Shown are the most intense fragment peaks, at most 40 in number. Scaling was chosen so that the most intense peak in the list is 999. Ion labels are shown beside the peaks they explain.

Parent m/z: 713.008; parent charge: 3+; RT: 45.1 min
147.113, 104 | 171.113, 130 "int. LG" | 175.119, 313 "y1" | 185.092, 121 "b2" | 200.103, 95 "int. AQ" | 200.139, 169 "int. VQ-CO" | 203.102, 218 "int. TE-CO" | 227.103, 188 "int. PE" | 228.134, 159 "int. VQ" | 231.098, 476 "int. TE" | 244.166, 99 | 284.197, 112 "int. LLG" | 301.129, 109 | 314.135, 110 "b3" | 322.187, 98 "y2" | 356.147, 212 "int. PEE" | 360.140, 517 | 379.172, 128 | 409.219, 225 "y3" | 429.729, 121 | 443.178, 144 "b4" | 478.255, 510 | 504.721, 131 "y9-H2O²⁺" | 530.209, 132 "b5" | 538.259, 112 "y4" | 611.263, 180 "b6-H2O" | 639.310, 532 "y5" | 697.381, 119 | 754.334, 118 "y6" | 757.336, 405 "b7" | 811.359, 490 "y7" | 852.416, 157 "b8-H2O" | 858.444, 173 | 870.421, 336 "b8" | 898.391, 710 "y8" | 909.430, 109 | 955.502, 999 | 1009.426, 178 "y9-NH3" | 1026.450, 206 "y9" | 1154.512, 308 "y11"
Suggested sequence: SPEESVQLLGAQSGDTESFR (99%)
Chemical formula: C89H141N25O36; Calculated monoisotopic mass: 2135.9971 Da; Share of listed intensity explained: 69%; Bond coverage: 16 of 19; Residues the ladder does not order: S1-P2, V6-Q7, G10-A11

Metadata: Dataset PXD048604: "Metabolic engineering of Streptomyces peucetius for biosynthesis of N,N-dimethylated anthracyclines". Species of origin: Streptomyces peucetius subsp. caesius. The peptides come from proteins digested with trypsin. Acquisition details: instrument Q Exactive HF, fragmentation HCD.